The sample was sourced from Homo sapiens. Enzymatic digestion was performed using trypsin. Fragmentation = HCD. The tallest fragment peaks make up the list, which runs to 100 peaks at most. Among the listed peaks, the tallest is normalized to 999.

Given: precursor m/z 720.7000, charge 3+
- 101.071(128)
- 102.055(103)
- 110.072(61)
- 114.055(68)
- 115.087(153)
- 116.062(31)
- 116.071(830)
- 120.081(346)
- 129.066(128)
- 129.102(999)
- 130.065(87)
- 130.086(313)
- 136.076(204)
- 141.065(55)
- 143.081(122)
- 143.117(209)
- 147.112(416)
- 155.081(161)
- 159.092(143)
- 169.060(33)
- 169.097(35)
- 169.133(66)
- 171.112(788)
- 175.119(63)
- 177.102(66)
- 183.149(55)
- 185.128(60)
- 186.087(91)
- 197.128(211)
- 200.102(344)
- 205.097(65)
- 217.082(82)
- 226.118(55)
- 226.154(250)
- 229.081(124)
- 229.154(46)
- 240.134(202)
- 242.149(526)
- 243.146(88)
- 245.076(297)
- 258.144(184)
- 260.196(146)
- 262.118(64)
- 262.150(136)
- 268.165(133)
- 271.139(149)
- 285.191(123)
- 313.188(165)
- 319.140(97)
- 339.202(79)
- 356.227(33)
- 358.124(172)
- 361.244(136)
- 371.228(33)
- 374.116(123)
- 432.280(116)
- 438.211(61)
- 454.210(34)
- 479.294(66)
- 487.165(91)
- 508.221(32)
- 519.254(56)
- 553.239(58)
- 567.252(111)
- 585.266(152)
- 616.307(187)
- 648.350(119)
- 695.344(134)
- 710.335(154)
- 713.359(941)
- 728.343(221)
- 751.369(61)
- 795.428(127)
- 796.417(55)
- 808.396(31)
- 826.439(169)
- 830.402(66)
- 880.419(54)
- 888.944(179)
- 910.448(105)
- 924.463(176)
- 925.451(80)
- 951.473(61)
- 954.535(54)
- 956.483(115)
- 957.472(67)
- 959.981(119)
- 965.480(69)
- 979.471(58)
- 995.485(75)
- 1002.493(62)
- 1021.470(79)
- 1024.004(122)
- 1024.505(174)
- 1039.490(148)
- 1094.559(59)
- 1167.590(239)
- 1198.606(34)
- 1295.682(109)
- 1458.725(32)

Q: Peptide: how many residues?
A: 20 residues.

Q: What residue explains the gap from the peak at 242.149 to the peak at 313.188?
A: The residue matching the gap of 71.039 is alanine (A), residue mass 71.037.

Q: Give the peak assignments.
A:
mz,ion
147.112,y1 +K
260.196,y2 +L
361.244,y3 +T
432.280,y4 +A
648.350,y6 +SE
795.428,y7 +F
910.448,y8 +D
1039.490,y9 +E
1167.590,y10 +K
1295.682,y11 +K
1458.725,y12 +Y
888.944,y15^2 +GFN
924.463,y16^2 +A
959.981,y17^2 +A
995.485,y18^2 +A
1024.004,y19^2 +G
171.112,b2 +LG
242.149,b3 +A
313.188,b4 +A
129.102,y1-18
130.086,y1-17
1021.470,y9-18
880.419,y15-17^2
951.473,y17-17^2
143.117,a2
285.191,a4
200.102,int. GAA
271.139,int. GAAA
319.140,int. GFN
102.055,Imm-E
120.081,Imm-F
136.076,Imm-Y
1024.505,y19^2 13C

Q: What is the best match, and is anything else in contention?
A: LGAAAGFNYKKEDFSEATLK
Match confidence: highly likely

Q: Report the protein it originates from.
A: Quinone oxidoreductase PIG3 (TP53I3, Q53FA7), residues 184 to 203.

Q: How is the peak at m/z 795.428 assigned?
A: The signal at m/z 795.428 is annotated y7: the last 7 residues (FSEATLK), charge 1+.

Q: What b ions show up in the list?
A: b2, b3 and b4.